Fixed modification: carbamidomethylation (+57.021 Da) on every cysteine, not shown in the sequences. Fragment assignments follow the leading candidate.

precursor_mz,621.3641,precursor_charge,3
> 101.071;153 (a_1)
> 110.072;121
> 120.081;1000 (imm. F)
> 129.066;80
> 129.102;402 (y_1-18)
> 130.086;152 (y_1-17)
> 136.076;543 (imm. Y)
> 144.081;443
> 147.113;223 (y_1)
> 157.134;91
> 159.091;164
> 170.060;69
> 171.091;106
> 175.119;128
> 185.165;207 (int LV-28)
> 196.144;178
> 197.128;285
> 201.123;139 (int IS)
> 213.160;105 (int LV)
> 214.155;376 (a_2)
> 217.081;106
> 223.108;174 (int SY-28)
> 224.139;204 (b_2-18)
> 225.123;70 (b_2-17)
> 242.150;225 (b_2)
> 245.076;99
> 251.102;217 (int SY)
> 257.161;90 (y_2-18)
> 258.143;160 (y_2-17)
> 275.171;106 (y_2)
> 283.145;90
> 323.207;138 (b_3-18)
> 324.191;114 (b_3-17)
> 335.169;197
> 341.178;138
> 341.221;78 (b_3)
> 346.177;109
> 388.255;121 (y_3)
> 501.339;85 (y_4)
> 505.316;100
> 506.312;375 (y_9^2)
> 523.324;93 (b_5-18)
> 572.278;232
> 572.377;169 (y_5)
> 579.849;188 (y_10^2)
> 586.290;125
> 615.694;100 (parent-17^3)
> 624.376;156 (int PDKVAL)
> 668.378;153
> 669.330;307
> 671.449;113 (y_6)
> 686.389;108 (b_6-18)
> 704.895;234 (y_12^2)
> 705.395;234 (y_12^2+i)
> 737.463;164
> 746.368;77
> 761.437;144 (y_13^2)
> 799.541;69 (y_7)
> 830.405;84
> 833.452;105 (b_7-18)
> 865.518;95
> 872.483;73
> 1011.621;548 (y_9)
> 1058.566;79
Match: QLVISYFPDKVALLQK
Est. probability: 99%
Modified residues: none; Chemical formula: C89H144N20O23; Precursor mass error: -0.5 ppm; Protein match: Transmembrane protein 41A (Tmem41a, Q9D8U2); Position in protein: 129-144; Species: Mus musculus

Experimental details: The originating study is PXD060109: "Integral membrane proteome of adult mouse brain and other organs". The sample analysed here came from Mus musculus. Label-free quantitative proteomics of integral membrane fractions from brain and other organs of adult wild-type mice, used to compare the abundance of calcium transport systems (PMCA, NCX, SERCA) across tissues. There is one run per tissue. Sample details: genotype: wild type; material: intestine; extract: integral membrane fraction (carbonate-extracted); time: adult. The digest was prepared with trypsin.